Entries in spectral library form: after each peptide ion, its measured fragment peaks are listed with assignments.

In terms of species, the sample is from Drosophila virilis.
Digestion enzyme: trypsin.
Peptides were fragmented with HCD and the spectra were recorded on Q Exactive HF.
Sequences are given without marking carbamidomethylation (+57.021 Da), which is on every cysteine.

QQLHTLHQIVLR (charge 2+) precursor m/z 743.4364
- 108.7492,37
- 109.4356,36
- 110.0717,151 [Imm-H]
- 129.1028,37
- 143.0275,42
- 145.0974,35
- 146.0928,72
- 147.1128,47
- 157.2712,40
- 160.0440,34
- 164.7380,51
- 173.0919,45
- 175.1191,216 [y1]
- 176.0192,37
- 176.8998,38
- 178.0539,59
- 183.6615,35
- 210.0249,75
- 211.1203,54
- 212.0410,52
- 218.0849,64
- 230.0891,45
- 239.1144,230 [b2-H2O]
- 240.0987,74 [b2-NH3]
- 248.1593,41
- 257.0300,67
- 257.1232,94 [b2]
- 263.0526,91
- 265.0281,54
- 303.4183,231
- 310.0221,42
- 317.0407,40
- 340.6127,41
- 352.1967,169 [b3-H2O]
- 370.2080,57 [b3]
- 387.2722,42 [y3]
- 401.7830,40
- 500.3609,53 [y4]
- 549.8361,64 [y9-H2O^2]
- 558.8353,86 [y9^2]
- 591.2927,47 [b5-NH3]
- 615.3880,71
- 628.4160,81 [y5]
- 658.3582,148
- 704.3962,47
- 725.4276,49
- 725.9201,176
- 726.4163,282
- 734.4319,654 [prec-H2O^2]
- 734.9265,1000 [prec-NH3^2]
- 765.4733,420 [y6]
- 842.5020,263
- 878.5569,320 [y7]
- 979.6097,457 [y8]
- 986.5827,201
- 1116.6627,318 [y9]
- 1123.5715,65
- 1124.5638,69
- 1229.7495,227 [y10]
- 1291.2504,47
Certainty: 0.99

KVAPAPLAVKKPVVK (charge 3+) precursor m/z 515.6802
- 110.0719,152
- 129.1026,1000 [y1-H2O]
- 130.0867,90 [y1-NH3]
- 141.1021,83 [b3-H2O^2]
- 147.1128,162 [y1]
- 155.1187,79
- 169.0974,126 [internal AP]
- 173.1286,102 [y3^2]
- 175.1189,78
- 176.0203,27
- 178.0534,31
- 183.1494,151
- 201.0874,27
- 201.1237,454
- 210.0246,34
- 211.1452,44 [b2-NH3]
- 228.1707,50 [b2]
- 246.1805,44 [y2]
- 282.1830,77 [b3-NH3]
- 299.2075,44 [b3]
- 303.4458,147
- 401.1949,79
- 402.2467,44
- 406.5635,39
- 442.3016,135 [y4]
- 450.2715,130 [b5-NH3]
- 467.3009,124 [b5]
- 510.0066,42 [prec-NH3^3]
- 521.8272,35
- 537.2786,29
- 539.8721,353 [y10^2]
- 540.8103,219
- 552.3876,83
- 570.4011,105 [y5]
- 575.3913,42 [y11^2]
- 586.3805,32
- 594.7922,43
- 604.3094,32
- 609.3452,49
- 617.3183,29
- 623.9171,270 [y12^2]
- 649.8228,49
- 650.3104,48
- 650.4282,47 [b13^2]
- 654.3276,85
- 659.3236,31
- 659.4369,267 [y13^2]
- 659.9342,283 [y13^2+i]
- 673.8670,126
- 677.4333,46 [b7]
- 686.8666,26
- 698.4919,105 [y6]
- 704.3444,26
- 708.9726,50 [y14^2]
- 797.5593,46 [y7]
- 801.3858,49
- 815.4406,29
- 842.4923,32
- 868.5964,45 [y8]
- 869.6038,50 [y8+i]
- 945.4542,30
- 982.6978,27
- 1078.7396,101 [y10]
- 1149.7626,28 [y11]
Certainty: 0.99

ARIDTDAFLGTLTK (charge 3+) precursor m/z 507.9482
- 108.7336,38
- 109.1482,35
- 114.5755,33 [b2^2]
- 118.9979,56
- 120.0811,1000 [Imm-F]
- 121.0319,46
- 121.1921,35
- 129.1022,76 [y1-H2O]
- 130.0868,47 [y1-NH3]
- 134.9928,160
- 142.0203,38
- 144.0483,136
- 147.1128,71 [y1]
- 153.7809,39
- 160.0427,53
- 161.0093,39
- 178.0528,221
- 187.1414,36
- 189.0394,35
- 197.2336,34
- 199.1808,156
- 210.0249,224
- 215.1378,40 [internal TL]
- 228.1445,41 [b2]
- 230.0403,48
- 233.1630,61
- 239.0220,41
- 248.1602,227 [y2]
- 250.3909,36
- 254.1502,63 [internal LGT-H2O]
- 272.1604,55 [internal LGT]
- 276.1947,43
- 282.1526,43
- 303.4085,173
- 303.4528,173
- 311.3507,40
- 373.2069,47 [internal GTLT]
- 394.7381,211
- 456.2543,72 [b4]
- 462.2911,70 [y4]
- 498.8099,192
- 501.2984,38 [y5-H2O]
- 502.3258,62
- 519.3134,606 [y5]
- 543.2908,71
- 544.3470,42
- 601.3909,82
- 632.3986,411 [y6]
- 672.3319,732 [b6]
- 691.4182,65
- 743.3694,686 [b7]
- 779.4697,71 [y7]
- 788.4658,183
- 862.4415,178 [a8]
- 890.4396,299 [b8]
- 1487.2882,48
Certainty: 0.99

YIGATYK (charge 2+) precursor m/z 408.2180
- 59.9188,12
- 70.0659,36
- 72.0814,12
- 74.0607,16 [Imm-T]
- 84.0815,52 [Imm-K-NH3]
- 85.0114,120
- 86.0971,348 [Imm-L/I]
- 87.0271,32
- 103.0216,37
- 110.0717,13
- 118.9988,163
- 129.1025,88 [y1-H2O]
- 130.0861,31 [y1-NH3]
- 134.9928,11
- 136.0635,14
- 136.0759,1000 [Imm-Y]
- 142.9984,14
- 147.1132,105 [y1]
- 161.0091,49
- 176.9863,18
- 194.9970,15
- 195.9920,166
- 212.1032,36 [internal GAT-H2O]
- 225.0623,13
- 227.0576,11
- 228.0602,13
- 230.1135,104 [internal GAT]
- 237.1222,18
- 244.0219,15
- 249.1601,535 [a2]
- 249.1894,17
- 253.9790,151
- 277.1543,32 [b2]
- 292.1650,17 [y2-H2O]
- 303.4433,56
- 310.1760,139 [y2]
- 347.1716,19
- 365.1797,12
- 375.1640,18
- 393.1712,11
- 411.2246,69 [y3]
- 482.2615,15 [y4]
- 521.2705,36 [y5-H2O]
- 539.1896,12
- 539.2830,354 [y5]
- 652.3665,45 [y6]
Certainty: 0.99

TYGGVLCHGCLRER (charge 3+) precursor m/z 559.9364
- 118.9989,18
- 120.9940,14
- 123.7223,14
- 128.5173,11
- 129.1029,30
- 134.9937,24
- 136.0761,172 [Imm-Y]
- 137.9435,12
- 145.0432,349
- 147.0388,48
- 148.0760,17
- 155.5097,15
- 160.0429,17
- 174.0922,27
- 175.1197,78 [y1]
- 176.0194,22
- 178.0544,61
- 184.0552,65
- 192.1040,16
- 193.0977,22
- 205.0358,15
- 210.0264,20
- 214.1188,20 [internal GGV]
- 237.1237,767 [a2]
- 244.0176,13
- 265.1204,60 [b2]
- 303.4054,47
- 303.4473,134
- 327.2039,17 [internal GGVL]
- 330.0340,15
- 345.1639,17
- 346.1675,79
- 425.6426,13
- 455.7196,13 [y7-NH3^2]
- 464.2383,23 [y7^2]
- 544.2526,99 [y8^2]
- 592.2769,28 [y9-NH3^2]
- 600.7918,131 [y9^2]
- 650.3311,28 [y10^2]
- 661.8438,65
- 678.8376,82 [y11^2]
- 698.3443,28 [y12-H2O^2]
- 698.8309,122 [y12-NH3^2]
- 707.3469,1000 [y12^2]
- 773.3768,26 [y6-NH3]
- 788.8816,84 [y13^2]
- 910.4392,22 [y7-NH3]
- 1070.4756,18 [y8-NH3]
- 1239.5867,24
- 1257.6014,16
Certainty: 0.99

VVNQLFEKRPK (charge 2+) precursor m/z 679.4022
- 96.3205,100
- 115.0515,73
- 142.0224,82
- 162.3688,85
- 171.1492,454 [a2]
- 176.0209,94
- 199.1444,174 [b2]
- 243.1090,171
- 244.1654,122 [y2]
- 270.1454,181
- 303.4352,1000
- 352.0006,105
- 361.9560,79
- 379.7105,579
- 394.4122,101
- 400.0358,897
- 414.2219,159
- 423.2262,185
- 528.3643,129 [y4]
- 578.3577,99
- 580.3301,420 [y9^2]
- 590.3244,197
- 629.8555,101 [y10^2]
- 657.4031,161 [y5]
- 661.3635,128
- 670.8986,114 [prec-NH3^2]
- 758.4164,490
- 804.4720,629 [y6]
- 917.5547,366 [y7]
- 932.4816,147
- 1105.7258,98
- 1151.1345,92
- 1159.6472,322 [y9]
- 1208.0205,110
Certainty: 0.99